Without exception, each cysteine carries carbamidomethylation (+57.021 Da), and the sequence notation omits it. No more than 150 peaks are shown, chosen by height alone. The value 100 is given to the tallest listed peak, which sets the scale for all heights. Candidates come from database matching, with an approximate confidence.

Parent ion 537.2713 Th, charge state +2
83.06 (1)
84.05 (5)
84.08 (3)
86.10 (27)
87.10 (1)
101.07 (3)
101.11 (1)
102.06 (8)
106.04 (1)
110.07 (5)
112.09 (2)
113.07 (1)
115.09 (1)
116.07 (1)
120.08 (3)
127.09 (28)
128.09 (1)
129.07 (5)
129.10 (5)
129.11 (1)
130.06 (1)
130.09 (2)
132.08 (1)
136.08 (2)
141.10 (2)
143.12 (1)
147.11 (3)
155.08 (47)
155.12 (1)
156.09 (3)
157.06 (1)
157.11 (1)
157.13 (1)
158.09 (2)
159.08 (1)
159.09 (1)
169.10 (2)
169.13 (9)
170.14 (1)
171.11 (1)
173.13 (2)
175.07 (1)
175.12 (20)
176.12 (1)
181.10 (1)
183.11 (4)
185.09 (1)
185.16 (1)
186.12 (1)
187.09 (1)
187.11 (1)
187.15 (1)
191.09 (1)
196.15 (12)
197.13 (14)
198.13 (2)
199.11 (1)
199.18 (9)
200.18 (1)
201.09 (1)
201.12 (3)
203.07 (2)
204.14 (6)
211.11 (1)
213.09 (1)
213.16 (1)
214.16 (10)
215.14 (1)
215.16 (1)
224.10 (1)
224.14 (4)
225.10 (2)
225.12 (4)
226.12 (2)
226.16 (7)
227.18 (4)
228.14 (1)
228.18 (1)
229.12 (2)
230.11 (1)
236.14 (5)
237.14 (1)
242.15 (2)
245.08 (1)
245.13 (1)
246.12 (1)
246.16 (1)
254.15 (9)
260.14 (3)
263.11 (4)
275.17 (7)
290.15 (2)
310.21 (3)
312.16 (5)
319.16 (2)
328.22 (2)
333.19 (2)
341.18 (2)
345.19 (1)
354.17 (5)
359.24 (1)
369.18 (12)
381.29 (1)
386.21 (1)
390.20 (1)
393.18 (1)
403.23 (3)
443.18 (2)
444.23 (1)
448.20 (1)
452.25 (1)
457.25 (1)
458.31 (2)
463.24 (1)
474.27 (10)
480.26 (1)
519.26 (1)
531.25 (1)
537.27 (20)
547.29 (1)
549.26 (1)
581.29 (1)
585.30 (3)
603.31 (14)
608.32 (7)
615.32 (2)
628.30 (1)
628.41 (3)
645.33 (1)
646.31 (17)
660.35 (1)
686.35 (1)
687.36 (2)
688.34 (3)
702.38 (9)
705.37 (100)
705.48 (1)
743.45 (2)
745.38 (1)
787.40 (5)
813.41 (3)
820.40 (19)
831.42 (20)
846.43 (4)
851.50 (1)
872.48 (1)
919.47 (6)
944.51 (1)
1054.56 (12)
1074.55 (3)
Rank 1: GPVDPAGFASR
Chance of being right: 0.99
Mods: none | Monoisotopic mass: 1072.5302 Da | Matched intensity: 53% | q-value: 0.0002 | Protein match: Dihydroorotase (pyrC, A0ABY3ZA97) | Residues: 387-397 | Order not fixed by the main ion series: G1-P2, A6-G7, A9-S10
Assigned peaks: 175.12 y1+; 333.19 y3+; 480.26 y4+; 608.32 y6+; 705.37 y7+; 820.40 y8+; 919.47 y9+; 155.08 b2+; 254.15 b3+; 369.18 b4+; 157.11 y1-H2O+; 158.09 y1-NH3+; 245.13 y2-NH3+; 463.24 y4-NH3+; 260.14 y5-H2O++; 687.36 y7-H2O+; 688.34 y7-NH3+; 236.14 b3-H2O+; 127.09 a2+; 226.16 a3+; 341.18 a4+; 101.07 AG-CO internal; 129.07 AG internal; 141.10 PA-CO internal; 159.08 AS internal; 169.10 PA internal; 169.13 PV-CO internal; 185.09 DP-CO internal; 197.13 PV internal; 213.09 DP internal; 226.12 PAG internal; 312.16 PVD internal; 444.23 PAGFA internal; 537.27 PVDPAG internal; 112.09 R-NH3 immonium; 120.08 F immonium; 129.11 R immonium; 128.09 a2+ iso1; 156.09 b2+ iso1; 170.14 PV-CO internal iso1; 176.12 y1+ iso1; 198.13 PV internal iso1

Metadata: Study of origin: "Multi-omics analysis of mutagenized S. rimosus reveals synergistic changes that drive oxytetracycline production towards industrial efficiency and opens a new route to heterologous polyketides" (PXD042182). Sample: Streptomyces rimosus subsp. rimosus. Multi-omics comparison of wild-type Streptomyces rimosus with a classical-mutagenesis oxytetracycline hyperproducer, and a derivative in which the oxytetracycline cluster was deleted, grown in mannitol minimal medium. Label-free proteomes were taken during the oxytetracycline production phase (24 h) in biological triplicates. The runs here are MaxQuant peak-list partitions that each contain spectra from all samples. Experimental condition: material: cells. The proteins underwent trypsin digestion. Data acquired on Q Exactive HF. Where isotope peaks gave a fragment's charge, it was converted to its singly charged m/z.